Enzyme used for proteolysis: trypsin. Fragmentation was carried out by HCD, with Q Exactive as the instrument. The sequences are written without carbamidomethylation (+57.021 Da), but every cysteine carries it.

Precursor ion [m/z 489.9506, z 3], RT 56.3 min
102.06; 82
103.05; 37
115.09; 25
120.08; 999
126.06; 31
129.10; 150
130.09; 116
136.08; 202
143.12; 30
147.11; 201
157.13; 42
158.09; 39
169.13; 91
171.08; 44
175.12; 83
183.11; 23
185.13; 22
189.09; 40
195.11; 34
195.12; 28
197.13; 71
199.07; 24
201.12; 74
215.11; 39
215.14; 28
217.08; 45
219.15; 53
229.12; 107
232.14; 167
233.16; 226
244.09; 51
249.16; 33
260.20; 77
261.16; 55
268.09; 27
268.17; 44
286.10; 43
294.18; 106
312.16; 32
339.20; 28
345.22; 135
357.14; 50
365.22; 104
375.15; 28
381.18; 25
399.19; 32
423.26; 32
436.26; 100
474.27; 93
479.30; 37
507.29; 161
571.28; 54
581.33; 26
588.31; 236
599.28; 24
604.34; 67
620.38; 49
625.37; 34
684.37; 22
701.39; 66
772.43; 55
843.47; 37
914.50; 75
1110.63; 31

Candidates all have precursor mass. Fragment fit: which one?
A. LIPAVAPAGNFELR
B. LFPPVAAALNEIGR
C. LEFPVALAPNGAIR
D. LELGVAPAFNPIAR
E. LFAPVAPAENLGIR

B, i.e. LFPPVAAALNEIGR. Matched b and y fragment ions: 1 for A, 14 for B, 1 for C, 1 for D and 6 for E.

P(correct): 99%
Peak assignments: [(102.06, "Imm-E"), (120.08, "Imm-F"), (157.13, "int(AL-CO)"), (158.09, "y1-NH3+"), (169.13, "int(PV-CO)"), (175.12, "y1+"), (185.13, "int(AL)"), (195.11, "int(PP)"), (197.13, "int(PV)"), (215.11, "y2-NH3+"), (232.14, "y2+"), (233.16, "a2+"), (244.09, "int(NE)"), (261.16, "b2+"), (268.17, "int(PVA)"), (294.18, "int(PPV)"), (339.20, "int(PVAA)"), (345.22, "y3+"), (365.22, "int(PPVA)"), (436.26, "int(PPVAA)"), (474.27, "y4+"), (507.29, "y10++"), (571.28, "y5-NH3+"), (588.31, "y5+"), (604.34, "y12++"), (625.37, "b6+"), (684.37, "y6-NH3+"), (701.39, "y6+"), (772.43, "y7+"), (843.47, "y8+"), (914.50, "y9+"), (1110.63, "y11+")]